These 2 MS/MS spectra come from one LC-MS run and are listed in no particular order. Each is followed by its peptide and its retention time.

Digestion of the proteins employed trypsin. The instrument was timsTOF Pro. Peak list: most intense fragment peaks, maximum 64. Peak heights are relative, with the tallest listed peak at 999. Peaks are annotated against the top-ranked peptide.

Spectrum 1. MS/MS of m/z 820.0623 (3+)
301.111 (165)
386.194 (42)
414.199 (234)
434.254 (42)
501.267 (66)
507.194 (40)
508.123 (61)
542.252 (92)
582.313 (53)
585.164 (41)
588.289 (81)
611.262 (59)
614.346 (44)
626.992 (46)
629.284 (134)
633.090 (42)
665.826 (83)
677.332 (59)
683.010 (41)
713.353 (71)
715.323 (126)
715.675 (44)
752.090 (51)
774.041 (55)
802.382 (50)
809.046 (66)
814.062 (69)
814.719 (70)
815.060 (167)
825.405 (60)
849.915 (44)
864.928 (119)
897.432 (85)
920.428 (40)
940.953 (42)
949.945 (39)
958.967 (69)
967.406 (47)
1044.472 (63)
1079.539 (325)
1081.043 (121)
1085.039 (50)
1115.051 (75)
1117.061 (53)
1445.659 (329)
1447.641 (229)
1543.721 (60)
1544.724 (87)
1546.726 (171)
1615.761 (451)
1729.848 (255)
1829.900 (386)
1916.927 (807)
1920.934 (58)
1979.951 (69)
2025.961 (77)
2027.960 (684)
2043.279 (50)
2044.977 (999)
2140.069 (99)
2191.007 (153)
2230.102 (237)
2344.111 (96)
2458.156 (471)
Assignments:
434.254	y4
897.432	y7 +HYY
665.826	y11^2
1445.659	y12 +N(deam)
1544.724	y13 +V
1615.761	y14 +A
864.928	y15^2 +L
1829.900	y16 +T
1916.927	y17 +S
958.967	y17^2
2044.977	y18 +Q
1079.539	y19^2 +L
1115.051	y20^2 +A
2344.111	y21 +D
301.111	b3 +NDA
414.199	b4 +L
542.252	b5 +Q
629.284	b6 +S
849.915	b16^2
949.945	y17-H2O^2
2027.960	y18-NH3
2140.069	y19-H2O
611.262	b6-H2O
825.405	b8-H2O
1543.721	b15-H2O
814.062	parent-H2O^3
2458.156	parent
First choice: NDALQSTLAVN(deam)GQTFHYYSLSK
Est. probability: 95%
Recorded at 69.2 min

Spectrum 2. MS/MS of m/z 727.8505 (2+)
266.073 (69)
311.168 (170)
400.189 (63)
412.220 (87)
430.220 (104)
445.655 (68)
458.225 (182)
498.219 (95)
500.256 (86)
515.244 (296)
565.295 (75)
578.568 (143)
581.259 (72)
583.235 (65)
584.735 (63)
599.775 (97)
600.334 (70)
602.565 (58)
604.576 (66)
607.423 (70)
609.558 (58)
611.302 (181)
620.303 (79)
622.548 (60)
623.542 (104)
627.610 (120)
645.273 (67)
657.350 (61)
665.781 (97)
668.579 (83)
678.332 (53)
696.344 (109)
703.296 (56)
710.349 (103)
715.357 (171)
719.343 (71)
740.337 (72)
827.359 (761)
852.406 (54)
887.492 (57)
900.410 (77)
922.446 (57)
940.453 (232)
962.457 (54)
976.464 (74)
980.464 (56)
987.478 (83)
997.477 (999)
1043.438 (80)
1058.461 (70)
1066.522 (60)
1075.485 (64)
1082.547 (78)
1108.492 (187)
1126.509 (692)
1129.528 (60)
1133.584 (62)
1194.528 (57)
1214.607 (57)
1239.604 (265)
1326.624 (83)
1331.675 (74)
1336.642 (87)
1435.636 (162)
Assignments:
611.302	y5
740.337	y6 +E
827.359	y7 +S
940.453	y8 +I
997.477	y9 +G
1126.509	y10 +E
1239.604	y11 +I
620.303	y11^2
1326.624	y12 +S
458.225	b4
515.244	b5 +G
715.357	b7 +IS
922.446	y8-H2O
980.464	y9-NH3
1108.492	y10-H2O
311.168	b3-H2O
719.343	parent-NH3^2
First choice: (cam)-ASIEGISETEFSK
Est. probability: 90%
Recorded at 48.5 min